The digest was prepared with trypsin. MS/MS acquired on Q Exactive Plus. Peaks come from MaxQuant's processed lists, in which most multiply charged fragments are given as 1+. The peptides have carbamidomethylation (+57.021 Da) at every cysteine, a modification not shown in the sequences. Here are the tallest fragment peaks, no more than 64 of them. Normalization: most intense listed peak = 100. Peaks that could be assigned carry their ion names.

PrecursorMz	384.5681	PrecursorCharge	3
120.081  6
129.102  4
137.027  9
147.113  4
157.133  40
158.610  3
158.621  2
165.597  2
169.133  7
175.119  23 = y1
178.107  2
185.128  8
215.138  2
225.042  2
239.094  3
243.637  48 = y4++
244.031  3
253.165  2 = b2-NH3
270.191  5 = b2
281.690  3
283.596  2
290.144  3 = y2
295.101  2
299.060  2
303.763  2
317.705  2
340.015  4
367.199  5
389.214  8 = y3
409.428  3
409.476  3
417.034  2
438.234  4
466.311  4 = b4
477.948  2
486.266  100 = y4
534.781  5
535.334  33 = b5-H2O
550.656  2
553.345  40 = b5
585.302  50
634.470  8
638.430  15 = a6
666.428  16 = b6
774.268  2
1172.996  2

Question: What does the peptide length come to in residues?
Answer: The peptide is 10 residues long.

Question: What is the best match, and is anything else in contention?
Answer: IRPVSLPVDR
Conf.: 99%
Other contenders: none found

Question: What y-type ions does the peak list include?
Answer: y1, y2, y3 and y4.

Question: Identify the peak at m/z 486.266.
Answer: The peak at m/z 486.266 is y4: the last 4 residues (PVDR), charge 1+.